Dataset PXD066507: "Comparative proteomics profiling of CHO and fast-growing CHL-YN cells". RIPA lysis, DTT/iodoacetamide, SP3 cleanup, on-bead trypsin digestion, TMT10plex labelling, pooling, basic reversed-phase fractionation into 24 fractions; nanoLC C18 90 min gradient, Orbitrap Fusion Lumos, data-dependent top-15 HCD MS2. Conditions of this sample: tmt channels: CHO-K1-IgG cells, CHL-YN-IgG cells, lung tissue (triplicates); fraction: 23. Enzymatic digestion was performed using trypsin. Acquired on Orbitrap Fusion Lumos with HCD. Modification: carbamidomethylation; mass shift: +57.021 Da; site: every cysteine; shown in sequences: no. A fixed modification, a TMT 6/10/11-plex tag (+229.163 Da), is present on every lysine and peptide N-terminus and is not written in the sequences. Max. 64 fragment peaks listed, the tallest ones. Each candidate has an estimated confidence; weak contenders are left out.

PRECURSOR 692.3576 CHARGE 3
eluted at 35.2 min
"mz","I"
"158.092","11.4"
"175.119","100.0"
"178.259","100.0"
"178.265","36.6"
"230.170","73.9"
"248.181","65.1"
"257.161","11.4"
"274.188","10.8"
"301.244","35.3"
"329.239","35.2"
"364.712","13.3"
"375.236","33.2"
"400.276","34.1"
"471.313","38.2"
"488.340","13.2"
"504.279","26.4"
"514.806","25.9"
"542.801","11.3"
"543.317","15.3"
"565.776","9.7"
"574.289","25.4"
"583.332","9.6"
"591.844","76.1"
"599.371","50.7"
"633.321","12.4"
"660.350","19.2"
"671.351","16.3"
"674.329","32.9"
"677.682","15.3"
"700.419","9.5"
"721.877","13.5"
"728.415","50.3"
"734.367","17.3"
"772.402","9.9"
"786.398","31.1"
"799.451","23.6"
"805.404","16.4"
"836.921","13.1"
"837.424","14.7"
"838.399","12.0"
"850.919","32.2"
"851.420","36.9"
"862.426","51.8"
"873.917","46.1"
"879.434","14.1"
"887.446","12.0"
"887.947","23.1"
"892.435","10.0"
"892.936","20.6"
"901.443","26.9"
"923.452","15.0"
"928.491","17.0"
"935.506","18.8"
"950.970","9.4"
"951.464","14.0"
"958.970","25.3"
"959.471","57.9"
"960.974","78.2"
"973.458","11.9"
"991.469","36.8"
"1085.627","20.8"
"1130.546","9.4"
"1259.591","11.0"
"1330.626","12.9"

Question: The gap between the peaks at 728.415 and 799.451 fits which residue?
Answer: The two peaks differ by 71.036; this matches alanine (A), residue mass 71.037.

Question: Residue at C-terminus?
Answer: R, that is, arginine.

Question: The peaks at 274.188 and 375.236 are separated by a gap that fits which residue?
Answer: The spacing comes out at 101.048. That corresponds to threonine (T), residue mass 101.048.

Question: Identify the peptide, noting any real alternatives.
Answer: VAAQEAEREGATEETVR
How sure: confident, 99%

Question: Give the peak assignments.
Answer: y(1) at 175.119 | whole tag at 230.170 | y(8) at 862.426 | b(4) at 599.371 | b(5) at 728.415 | y(16)++ at 873.917 | b(3) at 471.313 | b(14)++ isotope at 851.420 | y(9) at 991.469 | a(1) at 301.244 | b(1) at 329.239 | b(2) at 400.276 | y(3) at 375.236 | y(12)++ at 674.329 | b(14)++ at 850.919 | b(13)++ at 786.398 | b(15)++ at 901.443 | y(4) at 504.279 | y(10)++ at 574.289 | b(6) at 799.451 | b(15)-NH3++ at 892.936 | y(6) at 734.367 | b(7) at 928.491 | y(7) at 805.404 | b(11)++ at 671.351 | b(16)++ isotope at 951.464 | b(12)++ at 721.877 | y(12)-NH3 at 1330.626 | y(5) at 633.321 | y(15)++ at 838.399 | y(9)-H2O at 973.458 | y(2)-NH3 at 257.161 | y(1)-NH3 at 158.092 | b(8)++ at 542.801 | y(11)-NH3 at 1259.591 | y(2) at 274.188 | b(15)-H2O++ at 892.435 | y(10)-NH3++ at 565.776 | a(5) at 700.419 | b(16)++ at 950.970 | y(10)-NH3 at 1130.546

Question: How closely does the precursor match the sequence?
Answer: Calculated m/z: 692.3571; error: +0.8 ppm.